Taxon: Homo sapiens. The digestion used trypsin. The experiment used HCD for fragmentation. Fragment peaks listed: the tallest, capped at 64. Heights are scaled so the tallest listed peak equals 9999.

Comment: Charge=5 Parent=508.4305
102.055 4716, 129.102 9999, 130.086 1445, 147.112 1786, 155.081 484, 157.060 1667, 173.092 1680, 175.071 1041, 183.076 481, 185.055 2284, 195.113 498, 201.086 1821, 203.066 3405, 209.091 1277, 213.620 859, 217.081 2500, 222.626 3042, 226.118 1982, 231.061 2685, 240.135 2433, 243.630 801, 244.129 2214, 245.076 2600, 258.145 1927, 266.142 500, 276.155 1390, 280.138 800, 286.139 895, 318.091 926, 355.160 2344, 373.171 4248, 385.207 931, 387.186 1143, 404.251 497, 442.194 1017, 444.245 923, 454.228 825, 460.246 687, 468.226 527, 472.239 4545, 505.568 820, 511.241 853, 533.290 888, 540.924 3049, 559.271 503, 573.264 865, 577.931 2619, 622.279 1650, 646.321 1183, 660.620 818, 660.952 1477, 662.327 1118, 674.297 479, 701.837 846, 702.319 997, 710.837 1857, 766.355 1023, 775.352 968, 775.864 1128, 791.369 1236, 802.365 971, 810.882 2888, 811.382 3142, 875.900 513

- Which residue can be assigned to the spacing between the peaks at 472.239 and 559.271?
  A residue mass of 87.032, that of serine (S), matches the observed gap of 87.032.

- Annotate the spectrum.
  y1 +K at 147.112 | y2 +E at 276.155 | y3 +K at 404.251 | y4 +E at 533.290 | y5 +E at 662.327 | y6 +E at 791.369 | y7++ +K at 460.246 | y10++ +KED at 646.321 | y11++ +E at 710.837 | y12++ +E at 775.352 | y13++ +A at 810.882 | y13+++ at 540.924 | y15+++ +DE at 622.279 | y16+++ +D at 660.620 | b2 +DK at 244.129 | b3 +E at 373.171 | b4 +V at 472.239 | b5 +S at 559.271 | b5++ at 280.138 | b6 +D at 674.297 | y1-H2O at 129.102 | y1-NH3 at 130.086 | y2-H2O at 258.145 | y6-H2O++ at 387.186 | y9-H2O++ at 573.264 | y11-H2O++ at 701.837 | y11-NH3++ at 702.319 | y12-H2O++ at 766.355 | y13-NH3++ at 802.365 | b2-H2O at 226.118 | b3-H2O at 355.160 | b4-H2O at 454.228 | a4 at 444.245 | int EA-CO at 173.092 | int SD-CO at 175.071 | int EA-H2O at 183.076 | int SD-H2O at 185.055 | int EA at 201.086 | int SD at 203.066 | int DE-CO at 217.081 | int DD at 231.061 | int DE at 245.076 | int SDD at 318.091 | Imm-E at 102.055 | y16+++ isotope at 660.952 | y13++ isotope at 811.382

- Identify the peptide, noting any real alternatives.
  #1 DKEVSDDEAEEKEDKEEEKEK (0.99)